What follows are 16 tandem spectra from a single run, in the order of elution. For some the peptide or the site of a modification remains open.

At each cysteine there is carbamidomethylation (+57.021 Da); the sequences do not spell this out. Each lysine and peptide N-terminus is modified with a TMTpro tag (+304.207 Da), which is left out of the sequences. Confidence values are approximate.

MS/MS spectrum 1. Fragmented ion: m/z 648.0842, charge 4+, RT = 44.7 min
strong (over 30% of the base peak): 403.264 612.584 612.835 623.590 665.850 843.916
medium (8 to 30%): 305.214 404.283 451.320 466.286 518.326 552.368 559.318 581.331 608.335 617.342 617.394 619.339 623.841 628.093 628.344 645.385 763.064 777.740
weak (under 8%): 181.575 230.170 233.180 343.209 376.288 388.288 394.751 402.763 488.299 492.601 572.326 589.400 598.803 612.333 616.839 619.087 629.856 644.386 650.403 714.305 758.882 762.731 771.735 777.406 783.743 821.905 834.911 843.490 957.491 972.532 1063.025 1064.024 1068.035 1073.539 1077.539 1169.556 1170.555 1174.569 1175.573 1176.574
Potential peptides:
#1 VNVPEESRN(deam)GETS(ph)PRTK, probability 0.90
PTMs: deamidation on N9 and phosphorylation on S13; Chemical formula: C93[13C]14H180N27[15N]4O40P; Species: Mus musculus
Fragment ions: [(305.21, "cleaved tag"), (376.29, "a1"), (394.75, "y4-NH3 2+"), (403.26, "y4 2+"), (404.28, "b1"), (451.32, "y1"), (488.30, "y6-H3PO4 2+"), (518.33, "b2"), (552.37, "y2"), (581.33, "y8-H3PO4 2+"), (589.40, "a3"), (608.34, "b8 2+"), (617.39, "b3"), (623.59, "precursor-H3PO4 4+"), (623.84, "precursor-H3PO4 4+ iso1"), (665.85, "b9 2+"), (714.31, "internal PEESRN(deam)"), (758.88, "b11 2+"), (843.49, "b5"), (843.92, "b13-H3PO4 2+"), (972.53, "b6")]

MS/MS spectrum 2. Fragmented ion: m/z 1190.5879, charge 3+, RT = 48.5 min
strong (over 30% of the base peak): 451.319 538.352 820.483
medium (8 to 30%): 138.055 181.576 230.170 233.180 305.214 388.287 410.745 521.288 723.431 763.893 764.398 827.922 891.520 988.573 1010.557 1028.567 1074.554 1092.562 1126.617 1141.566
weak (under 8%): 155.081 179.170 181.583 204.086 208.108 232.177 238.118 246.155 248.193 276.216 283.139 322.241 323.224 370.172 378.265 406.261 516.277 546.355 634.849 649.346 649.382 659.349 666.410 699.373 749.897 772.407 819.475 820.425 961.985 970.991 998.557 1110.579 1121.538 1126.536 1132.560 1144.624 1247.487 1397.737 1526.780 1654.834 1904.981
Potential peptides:
#1 TDGKEEEEQPSTSATQSS(ph)PAPGQSK selected as M+1, probability 0.80
#2 TDGKEEEEQPSTSATQS(ph)SPAPGQSK selected as M+1, probability 0.15
Species: Mus musculus
Fragment ions, assuming the first: [(155.08, "internal PG"), (283.14, "internal PGQ"), (305.21, "cleaved tag"), (370.17, "internal PGQS"), (378.27, "a1"), (406.26, "b1"), (410.75, "y5 2+"), (451.32, "y1"), (521.29, "b2"), (538.35, "y2"), (634.85, "b6 2+"), (649.38, "y3-NH3"), (666.41, "y3"), (699.37, "b7 2+"), (723.43, "y4"), (763.89, "b8 2+"), (764.40, "b8 2+ iso1"), (820.48, "y5"), (827.92, "b9 2+"), (891.52, "y6"), (988.57, "y7"), (1144.62, "y9-H3PO4"), (1397.74, "b7"), (1526.78, "b8"), (1654.83, "b9")]

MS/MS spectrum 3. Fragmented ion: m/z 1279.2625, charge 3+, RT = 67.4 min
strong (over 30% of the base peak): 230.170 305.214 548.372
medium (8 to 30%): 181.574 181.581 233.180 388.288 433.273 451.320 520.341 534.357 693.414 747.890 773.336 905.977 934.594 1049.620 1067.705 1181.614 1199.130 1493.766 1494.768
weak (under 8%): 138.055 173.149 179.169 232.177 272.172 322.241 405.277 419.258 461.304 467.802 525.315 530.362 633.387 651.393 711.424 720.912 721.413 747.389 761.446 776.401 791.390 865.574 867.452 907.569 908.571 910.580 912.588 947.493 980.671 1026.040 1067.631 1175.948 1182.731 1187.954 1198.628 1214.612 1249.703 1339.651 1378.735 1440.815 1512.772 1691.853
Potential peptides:
#1 QKS(ph)DAEEDGVT(ph)GS(ph)QDEEDSKPK, probability 0.99
PTMs: phosphorylation on S3, phosphorylation on T11 and phosphorylation on S13; Chemical formula: C126[13C]28H254N31[15N]8O66P3; Species: Mus musculus
Fragment ions: [(305.21, "cleaved tag"), (405.28, "a1"), (433.27, "b1"), (451.32, "y1"), (467.80, "b3-H3PO4 2+"), (520.34, "internal SK"), (525.32, "b4-H3PO4 2+"), (530.36, "y2-H2O"), (534.36, "y4 2+"), (548.37, "y2"), (720.91, "y7 2+"), (721.41, "y7 2+ iso1"), (747.39, "b8-H3PO4 2+"), (747.89, "b8-H3PO4 2+ iso1"), (865.57, "b2"), (934.59, "b3-H3PO4"), (980.67, "y3"), (1049.62, "b4-H3PO4"), (1067.71, "y4"), (1182.73, "y5"), (1249.70, "b6-H3PO4"), (1378.74, "b7-H3PO4"), (1440.82, "y7"), (1493.77, "b8-H3PO4"), (1494.77, "b8-H3PO4 iso1")]

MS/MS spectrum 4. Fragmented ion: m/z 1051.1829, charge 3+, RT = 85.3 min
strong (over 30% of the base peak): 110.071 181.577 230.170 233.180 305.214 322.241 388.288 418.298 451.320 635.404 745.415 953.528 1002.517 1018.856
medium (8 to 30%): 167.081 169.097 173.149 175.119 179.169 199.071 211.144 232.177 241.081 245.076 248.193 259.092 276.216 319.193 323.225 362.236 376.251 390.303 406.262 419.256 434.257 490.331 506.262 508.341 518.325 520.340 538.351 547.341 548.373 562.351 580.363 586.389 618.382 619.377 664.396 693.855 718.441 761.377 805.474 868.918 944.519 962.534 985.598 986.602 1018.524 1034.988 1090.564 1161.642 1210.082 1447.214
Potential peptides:
#1 LEAIEDDSGRETDSSSAPAVT(ph)PSK selected as M+1, probability 0.80
Fragment ions: [(305.21, "cleaved tag"), (390.30, "a1"), (418.30, "b1"), (451.32, "y1"), (520.34, "y2-H2O"), (538.35, "y2"), (547.34, "b2"), (618.38, "b3"), (635.40, "y3"), (718.44, "y4-H3PO4"), (985.60, "y7-H3PO4"), (986.60, "y7-H3PO4 iso1"), (1090.56, "b7")]

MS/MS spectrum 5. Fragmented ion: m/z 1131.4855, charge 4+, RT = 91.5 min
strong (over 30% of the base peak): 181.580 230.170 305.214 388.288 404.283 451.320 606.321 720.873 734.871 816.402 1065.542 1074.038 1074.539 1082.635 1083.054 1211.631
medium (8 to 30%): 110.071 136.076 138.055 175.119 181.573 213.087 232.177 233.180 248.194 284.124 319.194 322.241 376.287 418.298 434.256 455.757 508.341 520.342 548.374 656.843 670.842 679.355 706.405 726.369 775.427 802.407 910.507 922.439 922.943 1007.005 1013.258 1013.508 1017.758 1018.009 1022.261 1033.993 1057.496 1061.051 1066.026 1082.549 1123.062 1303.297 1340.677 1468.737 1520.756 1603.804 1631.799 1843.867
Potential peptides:
#1 SRSFQVSDEQYPDATDEDLT(ph)S(ph)HM(ox)KS(ph)GES(ph)K, probability 0.35
#2 SRSFQVSDEQYPDAT(ph)DEDLTS(ph)HM(ox)KS(ph)GES(ph)K, probability 0.25
#3 SRSFQVSDEQYPDAT(ph)DEDLT(ph)SHM(ox)KS(ph)GES(ph)K, probability 0.15
#4 SRSFQVSDEQYPDAT(ph)DEDLT(ph)S(ph)HM(ox)KSGES(ph)K, probability 0.15
Species: Mus musculus
Fragment ions, assuming the first: [(110.07, "imm(H)"), (136.08, "imm(Y)"), (284.12, "internal PDA"), (305.21, "cleaved tag"), (451.32, "y1"), (455.76, "b5 2+"), (520.34, "y2-H3PO4"), (606.32, "b8 2+"), (670.84, "b9 2+"), (706.41, "y4-H3PO4"), (734.87, "b10 2+"), (816.40, "b11 2+"), (910.51, "b5"), (922.44, "b13 2+"), (922.94, "b13 2+ iso1"), (1211.63, "b8"), (1340.68, "b9"), (1468.74, "b10"), (1603.80, "a11"), (1631.80, "b11"), (1843.87, "b13")]

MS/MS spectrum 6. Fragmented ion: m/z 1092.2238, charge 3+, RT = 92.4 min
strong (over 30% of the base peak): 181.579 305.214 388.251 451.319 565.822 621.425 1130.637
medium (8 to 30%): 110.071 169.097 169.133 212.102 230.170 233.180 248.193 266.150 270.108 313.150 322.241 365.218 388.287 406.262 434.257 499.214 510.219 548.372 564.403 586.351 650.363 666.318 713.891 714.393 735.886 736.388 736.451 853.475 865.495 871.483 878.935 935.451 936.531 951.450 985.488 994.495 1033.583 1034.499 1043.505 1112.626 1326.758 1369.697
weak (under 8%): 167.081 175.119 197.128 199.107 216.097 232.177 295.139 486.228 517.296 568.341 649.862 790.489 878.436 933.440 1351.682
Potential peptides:
#1 T(ph)PTPSTPGDTQPNTPAPVPPAEDGIK selected as M+1, probability 0.85
#2 TPT(ph)PSTPGDTQPNTPAPVPPAEDGIK selected as M+1, probability 0.10
PTMs: phosphorylation on T1; Chemical formula: C128[13C]14H228N31[15N]4O50P; Species: Mus musculus
Fragment ions, assuming the first: [(169.10, "internal PA"), (169.13, "internal PV-CO"), (197.13, "internal PV"), (199.11, "internal PT"), (212.10, "internal PN"), (216.10, "internal NT"), (266.15, "internal PAP"), (270.11, "internal PGD"), (295.14, "internal PNT-H2O"), (305.21, "cleaved tag"), (313.15, "internal PNT"), (365.22, "internal PAPV"), (451.32, "y1"), (486.23, "b1"), (499.21, "internal PGDTQ"), (510.22, "internal PPAED"), (517.30, "y7 2+"), (564.40, "y2"), (565.82, "y8 2+"), (586.35, "b3-H3PO4"), (621.43, "y3"), (666.32, "b3-H2O"), (736.45, "y4"), (865.50, "y5"), (871.48, "b6-H3PO4"), (936.53, "y6"), (951.45, "b6-H2O"), (1033.58, "y7"), (1112.63, "y8-H2O"), (1130.64, "y8"), (1326.76, "y10"), (1369.70, "b11-H3PO4")]

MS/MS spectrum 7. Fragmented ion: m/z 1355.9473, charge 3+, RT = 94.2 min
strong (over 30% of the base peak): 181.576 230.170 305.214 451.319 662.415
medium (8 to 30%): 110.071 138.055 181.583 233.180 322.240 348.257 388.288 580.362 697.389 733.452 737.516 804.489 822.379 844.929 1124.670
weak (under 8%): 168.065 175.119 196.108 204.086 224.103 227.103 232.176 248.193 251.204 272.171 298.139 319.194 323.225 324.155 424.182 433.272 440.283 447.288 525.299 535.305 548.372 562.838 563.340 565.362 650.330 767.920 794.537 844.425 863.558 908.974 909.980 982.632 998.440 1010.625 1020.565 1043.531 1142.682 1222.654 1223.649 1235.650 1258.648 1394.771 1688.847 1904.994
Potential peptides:
#1 KGS(ph)FNPGDAS(ph)GPEAAGS(ph)PPEEGGTSEAAPNK, probability 0.98
PTMs: phosphorylation on S3, phosphorylation on S10 and phosphorylation on S17; Chemical formula: C145[13C]21H263N38[15N]6O67P3; Species: Mus musculus
Fragment ions: [(227.10, "internal PE"), (298.14, "internal PEA"), (305.21, "cleaved tag"), (324.16, "internal PPE"), (451.32, "y1"), (562.84, "b5-H3PO4 2+"), (563.34, "b5-H3PO4 2+ iso1"), (565.36, "y2"), (662.42, "y3"), (697.39, "b8-H3PO4 2+"), (733.45, "y4"), (737.52, "b1"), (794.54, "b2"), (804.49, "y5"), (844.43, "y14 2+"), (844.93, "y14 2+ iso1"), (863.56, "b3-H3PO4"), (998.44, "b13-NH3 2+"), (1010.63, "b4-H3PO4"), (1020.57, "y7"), (1124.67, "b5-H3PO4"), (1222.65, "b5"), (1223.65, "b5 iso1"), (1235.65, "y10")]

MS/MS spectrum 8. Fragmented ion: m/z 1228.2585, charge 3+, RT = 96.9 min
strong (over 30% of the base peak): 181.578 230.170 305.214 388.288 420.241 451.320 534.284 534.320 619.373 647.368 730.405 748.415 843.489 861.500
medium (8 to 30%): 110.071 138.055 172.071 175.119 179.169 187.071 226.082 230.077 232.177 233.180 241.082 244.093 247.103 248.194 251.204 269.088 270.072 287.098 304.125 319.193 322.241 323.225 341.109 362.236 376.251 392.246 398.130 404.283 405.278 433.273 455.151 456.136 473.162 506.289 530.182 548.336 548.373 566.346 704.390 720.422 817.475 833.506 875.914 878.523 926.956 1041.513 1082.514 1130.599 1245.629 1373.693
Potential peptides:
#1 GATPAEDDEDKDIDLFGSDEEEEDK selected as M+1, probability 0.85
PTMs: only the fixed ones; Chemical formula: C137[13C]21H244N30[15N]6O63; Species: Mus musculus
Fragment ions: [(305.21, "cleaved tag"), (362.24, "b1"), (405.28, "a2"), (433.27, "b2"), (451.32, "y1"), (534.32, "b3"), (548.34, "y2-H2O"), (566.35, "y2"), (926.96, "b12 2+"), (1082.51, "y6")]

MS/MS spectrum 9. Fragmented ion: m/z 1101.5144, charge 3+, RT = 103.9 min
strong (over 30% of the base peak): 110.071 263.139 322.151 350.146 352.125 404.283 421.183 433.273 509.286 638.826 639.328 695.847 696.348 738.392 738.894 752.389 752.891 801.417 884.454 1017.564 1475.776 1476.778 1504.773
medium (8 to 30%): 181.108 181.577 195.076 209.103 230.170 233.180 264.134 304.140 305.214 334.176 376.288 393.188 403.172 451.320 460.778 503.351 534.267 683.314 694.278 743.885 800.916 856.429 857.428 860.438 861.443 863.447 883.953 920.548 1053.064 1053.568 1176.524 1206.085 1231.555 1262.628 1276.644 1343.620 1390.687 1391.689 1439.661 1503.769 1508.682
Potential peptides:
#1 VVGGRENGS(ph)DNLPPSPGSGDQTLPDHAPF selected as M+1, probability 0.30
Fragment ions: [(110.07, "imm(H)"), (263.14, "y2"), (305.21, "cleaved tag"), (334.18, "y3"), (376.29, "a1"), (404.28, "b1"), (503.35, "b2"), (683.31, "y6")]

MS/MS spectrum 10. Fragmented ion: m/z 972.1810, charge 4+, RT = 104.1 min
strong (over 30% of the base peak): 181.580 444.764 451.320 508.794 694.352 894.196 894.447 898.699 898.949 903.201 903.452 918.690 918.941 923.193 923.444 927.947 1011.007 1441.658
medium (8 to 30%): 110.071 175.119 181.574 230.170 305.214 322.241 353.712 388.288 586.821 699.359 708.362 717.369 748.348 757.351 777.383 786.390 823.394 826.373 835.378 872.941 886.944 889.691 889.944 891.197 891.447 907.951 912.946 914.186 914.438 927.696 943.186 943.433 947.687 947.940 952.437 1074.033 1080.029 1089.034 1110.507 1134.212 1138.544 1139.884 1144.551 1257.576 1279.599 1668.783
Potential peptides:
#1 SSARLS(ph)QS(ph)SQDSS(ph)PVRNLPSFGTEEPAYSTR, probability 0.40
#2 SSARLS(ph)QSS(ph)QDSS(ph)PVRNLPSFGTEEPAYSTR, probability 0.40
Fragment ions, assuming the first: [(175.12, "y1"), (305.21, "cleaved tag"), (353.71, "b4 2+"), (444.76, "b6-H3PO4 2+"), (508.79, "b7-H3PO4 2+"), (694.35, "y6"), (757.35, "b11-H3PO4 2+"), (823.39, "y7"), (912.95, "y16 2+"), (947.69, "precursor-H3PO4 4+"), (947.94, "precursor-H3PO4 4+ iso1"), (952.44, "y8"), (1011.01, "y18 2+"), (1089.03, "y20-H3PO4 2+"), (1110.51, "y10"), (1257.58, "y11"), (1441.66, "y13"), (1668.78, "y15")]

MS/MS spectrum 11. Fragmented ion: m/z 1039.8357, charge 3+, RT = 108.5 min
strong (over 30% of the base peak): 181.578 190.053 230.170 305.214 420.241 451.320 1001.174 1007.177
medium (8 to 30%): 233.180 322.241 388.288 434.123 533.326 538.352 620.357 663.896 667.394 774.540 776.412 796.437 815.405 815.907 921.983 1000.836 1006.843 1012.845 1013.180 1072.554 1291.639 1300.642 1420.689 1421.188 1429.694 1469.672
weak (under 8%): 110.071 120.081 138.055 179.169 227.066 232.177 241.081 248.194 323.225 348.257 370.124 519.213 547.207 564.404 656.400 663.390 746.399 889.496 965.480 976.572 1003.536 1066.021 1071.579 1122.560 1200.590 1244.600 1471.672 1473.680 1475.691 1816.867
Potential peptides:
#1 DISS(ph)SLNSLADSNAREFEEESK selected as M+1, probability 0.50
#2 DISSS(ph)LNSLADSNAREFEEESK selected as M+1, probability 0.40
Species: Mus musculus
Fragment ions, assuming the first: [(120.08, "imm(F)"), (305.21, "cleaved tag"), (420.24, "b1"), (451.32, "y1"), (533.33, "b2"), (538.35, "y2"), (620.36, "b3"), (667.39, "y3"), (776.41, "b5-H3PO4"), (796.44, "y4"), (815.41, "y11 2+"), (815.91, "y11 2+ iso1"), (889.50, "b6-H3PO4"), (1003.54, "b7-H3PO4"), (1006.84, "precursor-H3PO4 3+"), (1007.18, "precursor-H3PO4 3+ iso1"), (1072.55, "y6"), (1469.67, "b11-H2O")]

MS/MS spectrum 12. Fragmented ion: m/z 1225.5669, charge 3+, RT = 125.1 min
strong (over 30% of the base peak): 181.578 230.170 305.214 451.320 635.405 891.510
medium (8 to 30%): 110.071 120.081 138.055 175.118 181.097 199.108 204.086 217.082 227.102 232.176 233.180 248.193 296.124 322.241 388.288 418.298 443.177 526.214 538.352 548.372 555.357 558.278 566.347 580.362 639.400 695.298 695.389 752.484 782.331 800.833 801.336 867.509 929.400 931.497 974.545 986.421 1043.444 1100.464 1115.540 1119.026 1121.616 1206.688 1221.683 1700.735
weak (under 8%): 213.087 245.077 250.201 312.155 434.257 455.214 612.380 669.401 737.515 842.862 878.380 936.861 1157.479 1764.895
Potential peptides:
#1 CDDSFGGGGNSGNAVIPSEETVFT(ph)PVEDK selected as M+1, probability 0.90
PTMs: phosphorylation on T24; Chemical formula: C141[13C]14H240N35[15N]4O59PS; Species: Mus musculus
Fragment ions: [(120.08, "imm(F)"), (305.21, "cleaved tag"), (443.18, "internal PSEE"), (451.32, "y1"), (566.35, "y2"), (695.30, "b3"), (695.39, "y3"), (782.33, "b4"), (891.51, "y5"), (929.40, "b5"), (974.55, "y6-H3PO4"), (986.42, "b6"), (1043.44, "b7"), (1100.46, "b8"), (1121.62, "y7-H3PO4"), (1157.48, "b9")]

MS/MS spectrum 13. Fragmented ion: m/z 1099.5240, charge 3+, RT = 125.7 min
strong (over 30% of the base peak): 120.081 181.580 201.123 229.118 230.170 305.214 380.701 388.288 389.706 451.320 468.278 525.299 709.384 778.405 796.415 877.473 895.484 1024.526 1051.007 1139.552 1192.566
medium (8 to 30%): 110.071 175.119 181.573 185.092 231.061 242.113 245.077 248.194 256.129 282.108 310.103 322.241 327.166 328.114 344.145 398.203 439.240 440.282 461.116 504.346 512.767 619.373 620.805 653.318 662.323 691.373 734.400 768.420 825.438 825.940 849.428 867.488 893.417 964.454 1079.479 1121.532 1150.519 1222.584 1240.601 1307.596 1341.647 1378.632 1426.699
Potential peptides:
#1 LDNGMEMTTGVSQERSDDGAGAEGMK selected as M+2, probability 0.60
Fragment ions: [(451.32, "y1"), (512.77, "y8 2+"), (619.37, "a3"), (662.32, "y11-H2O 2+"), (768.42, "y4"), (964.45, "b6"), (1024.53, "y8"), (1121.53, "y9-H2O"), (1139.55, "y9"), (1341.65, "y11")]

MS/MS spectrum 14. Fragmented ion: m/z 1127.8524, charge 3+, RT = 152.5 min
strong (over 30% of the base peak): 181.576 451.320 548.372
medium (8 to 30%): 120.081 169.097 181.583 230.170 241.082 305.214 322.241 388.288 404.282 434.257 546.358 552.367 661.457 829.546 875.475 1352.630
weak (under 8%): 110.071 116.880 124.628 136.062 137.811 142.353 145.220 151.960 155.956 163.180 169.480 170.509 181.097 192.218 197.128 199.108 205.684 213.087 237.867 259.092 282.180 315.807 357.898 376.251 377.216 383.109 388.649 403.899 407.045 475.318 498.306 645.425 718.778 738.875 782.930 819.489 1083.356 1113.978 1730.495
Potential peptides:
#1 VAAVDDES(ph)DY(ph)QTEYEEELPAIPK selected as M+2, probability 0.25
#2 VAAVDDESDY(ph)QTEY(ph)EEELPAIPK selected as M+2, probability 0.20
#3 VAAVDDES(ph)DYQT(ph)EYEEELPAIPK selected as M+2, probability 0.15
#4 VAAVDDES(ph)DYQTEY(ph)EEELPAIPK selected as M+2, probability 0.15
Fragment ions, assuming the first: [(282.18, "internal LPA"), (305.21, "cleaved tag"), (404.28, "b1"), (451.32, "y1"), (475.32, "b2"), (546.36, "b3"), (548.37, "y2"), (645.43, "b4"), (661.46, "y3"), (829.55, "y5"), (875.48, "b6")]

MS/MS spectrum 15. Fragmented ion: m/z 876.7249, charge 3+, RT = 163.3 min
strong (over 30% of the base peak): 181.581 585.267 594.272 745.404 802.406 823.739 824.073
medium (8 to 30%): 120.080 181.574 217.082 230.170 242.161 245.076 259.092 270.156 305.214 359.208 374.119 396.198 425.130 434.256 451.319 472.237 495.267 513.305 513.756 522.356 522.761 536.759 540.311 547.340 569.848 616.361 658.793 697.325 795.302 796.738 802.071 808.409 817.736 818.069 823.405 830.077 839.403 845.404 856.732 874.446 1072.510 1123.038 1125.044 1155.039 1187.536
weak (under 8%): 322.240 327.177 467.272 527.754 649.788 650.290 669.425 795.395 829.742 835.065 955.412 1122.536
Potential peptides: unidentified

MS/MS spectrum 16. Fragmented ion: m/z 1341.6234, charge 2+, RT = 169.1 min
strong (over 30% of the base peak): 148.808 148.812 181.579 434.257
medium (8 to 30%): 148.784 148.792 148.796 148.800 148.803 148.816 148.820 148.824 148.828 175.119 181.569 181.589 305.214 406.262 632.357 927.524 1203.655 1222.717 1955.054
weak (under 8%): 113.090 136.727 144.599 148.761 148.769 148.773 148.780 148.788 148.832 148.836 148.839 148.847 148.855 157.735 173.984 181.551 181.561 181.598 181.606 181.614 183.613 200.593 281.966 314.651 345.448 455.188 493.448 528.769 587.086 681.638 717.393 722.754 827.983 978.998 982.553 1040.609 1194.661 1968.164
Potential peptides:
#1 EPTPS(ph)IAS(ph)DIS(ph)LPIATQELR, probability 0.85
PTMs: phosphorylation on S5, phosphorylation on S8 and phosphorylation on S11; Chemical formula: C101[13C]7H184N25[15N]2O45P3; Species: Mus musculus
Fragment ions: [(175.12, "y1"), (305.21, "cleaved tag"), (406.26, "a1"), (434.26, "b1"), (632.36, "b3"), (717.39, "y6"), (927.52, "y8"), (982.55, "b7-H3PO4"), (1040.61, "y9"), (1222.72, "y11-H3PO4")]

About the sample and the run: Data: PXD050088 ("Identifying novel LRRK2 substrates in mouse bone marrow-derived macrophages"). The origin of the sample is Mus musculus. The study asks how the Parkinson's disease-linked LRRK2 G2019S variant, and a kinase-dead D1994A mutant, change LRRK2 substrate phosphorylation in mouse bone marrow-derived macrophages after lysosomal damage. Wild-type and mutant macrophages, untreated or treated with LLOMe, were compared by TMTpro 16-plex proteomics and phosphoproteomics with four replicates per condition. Peptides were generated by digestion with trypsin. Spectra were recorded on Orbitrap Eclipse using HCD fragmentation.